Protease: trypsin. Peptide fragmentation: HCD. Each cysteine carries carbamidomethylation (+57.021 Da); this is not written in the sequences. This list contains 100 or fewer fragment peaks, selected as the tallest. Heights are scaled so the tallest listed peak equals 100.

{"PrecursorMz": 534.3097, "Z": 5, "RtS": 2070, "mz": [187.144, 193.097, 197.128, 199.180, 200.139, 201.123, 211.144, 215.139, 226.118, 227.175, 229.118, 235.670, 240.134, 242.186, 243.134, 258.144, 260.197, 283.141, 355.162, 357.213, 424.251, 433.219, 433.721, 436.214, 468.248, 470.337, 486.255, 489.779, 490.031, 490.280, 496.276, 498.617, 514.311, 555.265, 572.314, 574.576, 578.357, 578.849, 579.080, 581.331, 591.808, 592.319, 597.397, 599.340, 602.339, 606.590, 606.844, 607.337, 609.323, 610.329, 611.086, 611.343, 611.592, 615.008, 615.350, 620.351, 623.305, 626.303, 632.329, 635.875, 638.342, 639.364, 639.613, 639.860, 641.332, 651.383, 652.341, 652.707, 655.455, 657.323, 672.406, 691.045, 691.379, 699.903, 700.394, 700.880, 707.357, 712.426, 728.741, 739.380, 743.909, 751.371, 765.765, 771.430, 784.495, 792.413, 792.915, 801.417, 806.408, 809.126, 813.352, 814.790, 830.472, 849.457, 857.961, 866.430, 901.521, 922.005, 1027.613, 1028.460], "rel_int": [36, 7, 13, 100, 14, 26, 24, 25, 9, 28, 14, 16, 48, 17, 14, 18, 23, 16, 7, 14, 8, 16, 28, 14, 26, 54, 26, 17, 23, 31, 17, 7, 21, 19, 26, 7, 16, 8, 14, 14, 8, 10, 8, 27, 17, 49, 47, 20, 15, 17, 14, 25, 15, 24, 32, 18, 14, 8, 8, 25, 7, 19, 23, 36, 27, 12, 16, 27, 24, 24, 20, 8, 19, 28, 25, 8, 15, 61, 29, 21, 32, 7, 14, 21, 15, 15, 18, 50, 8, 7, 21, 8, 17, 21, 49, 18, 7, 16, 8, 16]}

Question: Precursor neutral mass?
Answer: Applying (m/z − 1.00728) × 5 yields 2666.512 Da.

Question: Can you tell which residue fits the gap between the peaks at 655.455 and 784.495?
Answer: The gap is 129.040, which matches glutamate (E), residue mass 129.043.

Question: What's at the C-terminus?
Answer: Lysine, K.

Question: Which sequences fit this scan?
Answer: LIEKLDIKLDSEDKDKEGKPLLK
Probability: 99%

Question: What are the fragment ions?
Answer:
187.14	y3^2+
199.18	a2
201.12	internal LD-CO
211.14	internal PL
215.14	internal IE-CO
227.18	b2
229.12	internal LD
235.67	y4^2+
240.13	internal EK-H2O
242.19	y2-H2O
243.13	internal IE
258.14	internal EK
260.20	y2
357.21	internal KLD
424.25	y11^3+
470.34	y4
486.26	internal EKLD
496.28	y13^3+
514.31	y9^2+
572.31	y15^3+
578.36	y10^2+
597.40	b5
615.01	y16^3+
635.88	y11^2+
652.71	y17^3+
655.46	y6
691.05	y18^3+
691.38	y12-H2O^2+
700.39	y12^2+
712.43	b6
728.74	y19^3+
743.91	y13^2+
765.77	b20^3+
771.43	y20^3+
784.50	y7
792.41	y14-H2O^2+
792.92	y14-NH3^2+
801.42	y14^2+
849.46	y15-NH3^2+
857.96	y15^2+
922.01	y16^2+
1027.61	y9

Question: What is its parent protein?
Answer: Elongation factor 2 (EEF2, P13639), residues 315 to 337.

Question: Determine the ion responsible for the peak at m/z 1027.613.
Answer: m/z 1027.613 is due to y9, that is, the last 9 residues (DKEGKPLLK), charge 1+.

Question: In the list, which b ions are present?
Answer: b2, b5, b6 and b20.